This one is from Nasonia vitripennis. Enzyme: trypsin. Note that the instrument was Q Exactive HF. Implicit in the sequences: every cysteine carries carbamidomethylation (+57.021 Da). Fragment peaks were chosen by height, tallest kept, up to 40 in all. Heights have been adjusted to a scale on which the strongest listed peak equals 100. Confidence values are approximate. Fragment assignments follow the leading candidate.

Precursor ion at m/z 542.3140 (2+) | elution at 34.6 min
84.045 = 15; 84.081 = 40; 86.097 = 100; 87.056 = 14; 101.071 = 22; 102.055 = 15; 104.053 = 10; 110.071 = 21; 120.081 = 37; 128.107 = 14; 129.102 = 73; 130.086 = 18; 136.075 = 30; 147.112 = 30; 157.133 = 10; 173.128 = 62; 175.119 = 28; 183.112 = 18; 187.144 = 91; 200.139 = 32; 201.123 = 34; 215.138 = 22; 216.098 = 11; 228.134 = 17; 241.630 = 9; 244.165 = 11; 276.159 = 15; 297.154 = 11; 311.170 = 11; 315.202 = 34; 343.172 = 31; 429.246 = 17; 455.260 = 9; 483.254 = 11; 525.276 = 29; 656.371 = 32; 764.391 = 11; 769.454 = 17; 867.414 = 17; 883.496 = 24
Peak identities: 147.112 is y1 | 315.202 is y3 | 429.246 is y4 | 656.371 is y6 | 769.454 is y7 | 883.496 is y8 | 201.123 is b2 | 129.102 is y1-18 | 130.086 is y1-17 | 200.139 is y2-18 | 183.112 is b2-18 | 297.154 is b3-18 | 173.128 is a2 | 216.098 is internal-TN | 228.134 is internal-NL | 455.260 is internal-NLNI | 84.081 is imm. K-17 | 86.097 is imm. L/I | 87.056 is imm. N
Ranked matches:
1. VTNLNINPAK [confident, 99%]
PTMs: none
Chemical formula: C47H82N14O15
Cleavages seen: 6 of 9
Source protein: RNA helicase (A0A7M7QBS9)
Position in protein: 22-31
Observed mass: 1082.613 Da